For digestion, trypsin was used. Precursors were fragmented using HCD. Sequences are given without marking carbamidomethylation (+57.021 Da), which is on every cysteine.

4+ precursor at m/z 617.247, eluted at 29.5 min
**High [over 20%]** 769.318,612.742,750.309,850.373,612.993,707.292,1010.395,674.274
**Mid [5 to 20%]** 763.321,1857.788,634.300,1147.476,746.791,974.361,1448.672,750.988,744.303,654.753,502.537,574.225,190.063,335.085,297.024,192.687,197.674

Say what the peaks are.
{"y5": 634.30, "y7 +SE": 850.37, "y8 +C": 1010.40, "y9 +H": 1147.48, "y9²⁺": 574.23, "y12²⁺ +NAC": 746.79, "y16³⁺": 674.27, "y17³⁺ +V": 707.29, "y18³⁺ +E": 750.31, "y19³⁺ +G": 769.32, "b16²⁺": 974.36, "a2": 190.06, "p-H2O⁴⁺": 612.74, "p-NH3⁴⁺": 612.99}

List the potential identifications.
CGEVRNEENACHCSEDCLAR
Confidence: 99%
Alternative assignments: none